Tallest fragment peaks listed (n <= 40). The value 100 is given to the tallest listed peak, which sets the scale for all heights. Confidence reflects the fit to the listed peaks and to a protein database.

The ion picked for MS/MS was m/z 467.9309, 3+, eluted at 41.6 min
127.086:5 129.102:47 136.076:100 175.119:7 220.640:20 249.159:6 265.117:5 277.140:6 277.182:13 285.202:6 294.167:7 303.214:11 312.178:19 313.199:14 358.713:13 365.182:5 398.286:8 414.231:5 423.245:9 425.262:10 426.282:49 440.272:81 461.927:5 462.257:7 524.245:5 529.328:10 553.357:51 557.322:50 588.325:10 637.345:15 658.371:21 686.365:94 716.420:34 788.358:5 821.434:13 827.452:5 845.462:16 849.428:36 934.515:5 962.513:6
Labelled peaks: 136.076 = Imm-Y; 686.365 = b5; 440.272 = y3; 553.357 = y4; 557.322 = b4; 426.282 = b3; 129.102 = y1-H2O; 849.428 = b6; 716.420 = y5; 658.371 = a5; 220.640 = y3^2+; 845.462 = y6; 313.199 = b2; 358.713 = y5^2+; 821.434 = a6; 277.182 = y4^2+; 303.214 = y2; 529.328 = a4; 423.245 = y3-NH3; 398.286 = a3; 462.257 = precursor-NH3^3+; 294.167 = int(HR); 962.513 = b7; 285.202 = a2; 827.452 = y6-H2O; 934.515 = a7; 461.927 = precursor-H2O^3+; 414.231 = y6-H2O^2+
ID: (+57.02)-RVLMEYIHRK
Estimated probability: 0.70
Alternatives: none of these, probability 0.30
Measured neutral mass: 1400.771 Da

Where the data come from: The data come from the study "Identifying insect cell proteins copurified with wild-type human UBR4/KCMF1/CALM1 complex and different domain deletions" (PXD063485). The sample was prepared from Trichoplusia ni. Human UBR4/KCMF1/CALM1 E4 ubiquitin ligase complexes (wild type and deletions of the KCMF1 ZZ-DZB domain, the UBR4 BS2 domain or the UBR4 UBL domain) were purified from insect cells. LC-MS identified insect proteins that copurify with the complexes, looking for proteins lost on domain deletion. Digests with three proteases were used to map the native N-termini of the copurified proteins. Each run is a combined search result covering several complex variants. Recorded for this sample: strain: High Five cells; material: purified recombinant human UBR4/KCMF1/CALM1 complex with copurified insect proteins; extract: HisTrap affinity and size-exclusion purification. Proteolysis: trypsin. Acquisition details: instrument Orbitrap Exploris 480, fragmentation HCD.